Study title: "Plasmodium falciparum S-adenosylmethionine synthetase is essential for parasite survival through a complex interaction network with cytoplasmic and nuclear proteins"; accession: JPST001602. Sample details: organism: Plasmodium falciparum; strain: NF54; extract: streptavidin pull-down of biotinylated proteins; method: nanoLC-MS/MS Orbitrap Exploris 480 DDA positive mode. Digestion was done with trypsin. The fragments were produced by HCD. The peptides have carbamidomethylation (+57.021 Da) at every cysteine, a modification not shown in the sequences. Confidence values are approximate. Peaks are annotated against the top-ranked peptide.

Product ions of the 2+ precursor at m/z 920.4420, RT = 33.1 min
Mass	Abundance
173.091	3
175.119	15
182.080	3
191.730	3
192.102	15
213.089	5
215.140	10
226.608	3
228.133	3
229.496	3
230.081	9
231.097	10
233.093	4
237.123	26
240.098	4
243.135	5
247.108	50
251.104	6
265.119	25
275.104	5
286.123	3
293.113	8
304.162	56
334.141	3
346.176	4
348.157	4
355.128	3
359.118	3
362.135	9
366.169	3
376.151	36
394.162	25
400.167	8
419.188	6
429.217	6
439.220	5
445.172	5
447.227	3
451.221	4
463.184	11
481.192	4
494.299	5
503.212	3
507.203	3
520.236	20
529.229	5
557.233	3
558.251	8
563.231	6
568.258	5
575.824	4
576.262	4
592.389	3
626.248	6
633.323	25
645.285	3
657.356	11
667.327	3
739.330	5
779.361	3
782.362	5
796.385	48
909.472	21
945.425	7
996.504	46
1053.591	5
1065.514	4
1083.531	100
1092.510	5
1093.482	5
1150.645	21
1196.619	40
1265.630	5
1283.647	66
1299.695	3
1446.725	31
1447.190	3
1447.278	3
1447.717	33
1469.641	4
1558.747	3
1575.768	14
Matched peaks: 175.119 [y1], 213.089 [TE-H2O internal], 215.140 [IT internal], 231.097 [TE internal], 233.093 [YS-H2O internal], 237.123 [a2], 247.108 [b2-H2O], 251.104 [YS internal], 265.119 [b2], 275.104 [EY-H2O internal], 293.113 [EY internal], 304.162 [y2], 366.169 [a3], 376.151 [b3-H2O], 394.162 [b3], 419.188 [y3], 451.221 [YSLS internal], 481.192 [TEYS internal], 503.212 [y4-NH3], 520.236 [y4], 529.229 [a4], 557.233 [b4], 626.248 [b5-H2O], 633.323 [y5], 739.330 [b6-H2O], 779.361 [y6-NH3], 796.385 [y6], 909.472 [y7], 996.504 [y8], 1065.514 [y9-H2O], 1083.531 [y9], 1196.619 [y10], 1265.630 [y11-H2O], 1283.647 [y11], 1446.725 [y12], 1447.717 [y12 13C], 1558.747 [y13-NH3], 1575.768 [y13]
Candidates:
* YTEYSLSSLYITDER, 0.99
Monoisotopic mass: 1838.8574 Da | Mass error: +6.5 ppm | Intensity explained: 77% | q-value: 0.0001